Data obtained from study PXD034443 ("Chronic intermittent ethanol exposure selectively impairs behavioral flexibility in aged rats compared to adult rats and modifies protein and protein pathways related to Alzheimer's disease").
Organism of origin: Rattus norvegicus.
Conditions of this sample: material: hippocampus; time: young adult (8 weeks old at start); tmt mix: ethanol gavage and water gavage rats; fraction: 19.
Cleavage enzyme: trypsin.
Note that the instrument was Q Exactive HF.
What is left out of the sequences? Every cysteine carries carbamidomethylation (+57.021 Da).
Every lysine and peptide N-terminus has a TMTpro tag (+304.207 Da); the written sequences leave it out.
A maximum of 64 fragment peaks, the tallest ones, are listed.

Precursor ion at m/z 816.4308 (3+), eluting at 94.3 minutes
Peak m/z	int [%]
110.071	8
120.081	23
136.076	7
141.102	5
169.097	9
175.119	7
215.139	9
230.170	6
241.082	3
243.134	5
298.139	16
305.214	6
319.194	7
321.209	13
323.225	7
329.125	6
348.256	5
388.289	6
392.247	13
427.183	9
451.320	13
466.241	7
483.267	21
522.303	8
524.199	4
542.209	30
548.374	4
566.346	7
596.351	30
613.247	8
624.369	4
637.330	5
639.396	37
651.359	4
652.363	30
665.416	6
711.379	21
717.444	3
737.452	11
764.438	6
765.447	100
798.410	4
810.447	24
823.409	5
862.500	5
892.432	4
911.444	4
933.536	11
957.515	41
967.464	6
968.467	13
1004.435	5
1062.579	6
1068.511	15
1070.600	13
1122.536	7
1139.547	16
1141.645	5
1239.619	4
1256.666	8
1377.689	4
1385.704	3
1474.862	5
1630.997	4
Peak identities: 175.12 (y1 +R), 483.27 (y5), 596.35 (y6 +L), 711.38 (y7 +D), 810.45 (y8 +V), 957.52 (y9 +F), 1070.60 (y10 +L), 1141.65 (y11 +A), 1256.67 (y12 +D), 1385.70 (y13 +E), 392.25 (b1 +S), 652.36 (b3 +PY), 765.45 (b4 +L), 862.50 (b5 +P), 933.54 (b6 +A), 1062.58 (b7 +E), 1377.69 (b10 +EDA), 466.24 (y5-17), 624.37 (a3), 737.45 (a4), 141.10 (internal-PA-28), 169.10 (internal-PA), 298.14 (internal-PAE), 427.18 (internal-PAEE), 542.21 (internal-PAEED), 613.25 (internal-PAEEDA), 120.08 (imm(F)), 136.08 (imm(Y)), 305.21 (intact tag)
Top candidate: SPYLPAEEDALFVDLPGGPR, probability 99%
Molecular formula: C106[13C]7H172N24[15N]2O34
Mass error: +0.0 ppm
Bonds covered: 15 of 19
From protein: Pleckstrin homology domain containing A7 (Plekha7, A0A8I6A1V7)
Residues: 314-333
Stretches of unproven order: P2-Y3, P16-P19